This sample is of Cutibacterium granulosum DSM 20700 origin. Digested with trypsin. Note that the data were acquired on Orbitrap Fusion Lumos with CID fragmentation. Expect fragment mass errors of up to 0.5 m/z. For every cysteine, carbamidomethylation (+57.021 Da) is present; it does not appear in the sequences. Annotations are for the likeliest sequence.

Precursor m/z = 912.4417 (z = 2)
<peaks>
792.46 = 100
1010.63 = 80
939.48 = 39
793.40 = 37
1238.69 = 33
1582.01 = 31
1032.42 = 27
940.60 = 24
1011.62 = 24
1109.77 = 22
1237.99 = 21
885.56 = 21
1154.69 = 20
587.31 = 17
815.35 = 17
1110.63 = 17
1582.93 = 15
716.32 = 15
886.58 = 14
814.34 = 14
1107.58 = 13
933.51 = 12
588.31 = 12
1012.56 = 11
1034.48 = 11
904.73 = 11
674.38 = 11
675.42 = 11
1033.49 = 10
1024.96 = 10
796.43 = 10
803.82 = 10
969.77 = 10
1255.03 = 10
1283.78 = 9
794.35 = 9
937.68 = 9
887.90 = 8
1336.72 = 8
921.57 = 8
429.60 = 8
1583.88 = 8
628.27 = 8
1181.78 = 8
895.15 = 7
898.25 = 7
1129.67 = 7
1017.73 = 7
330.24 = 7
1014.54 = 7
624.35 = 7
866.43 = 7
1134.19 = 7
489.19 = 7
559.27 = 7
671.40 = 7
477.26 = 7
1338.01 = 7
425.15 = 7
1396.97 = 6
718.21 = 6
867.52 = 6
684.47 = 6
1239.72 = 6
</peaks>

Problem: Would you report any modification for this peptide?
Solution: Negative.

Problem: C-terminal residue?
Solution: R (arginine).

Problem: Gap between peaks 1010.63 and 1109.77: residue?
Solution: For a gap of 99.14, the match is valine (V), with residue mass 99.07.

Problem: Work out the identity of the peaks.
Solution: 477.26 y5, 624.35 y6 +F, 792.46 y8 +PA, 939.48 y9 +F, 1010.63 y10 +A, 1109.77 y11 +V, 1336.72 y14 +VGA, 587.31 b5, 814.34 b8 +GAV, 885.56 b9 +A, 1032.42 b10 +F, 1129.67 b11 +P, 921.57 y9-H2O, 796.43 b8-H2O, 1014.54 b10-H2O, 559.27 a5, 793.40 y8 M+1, 886.58 b9 M+1, 940.60 y9 M+1, 1011.62 y10 M+1, 1033.49 b10 M+1, 1110.63 y11 M+1

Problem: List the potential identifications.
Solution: WGEDVGAVAFPAFGSTGR
Assignment confidence: 99%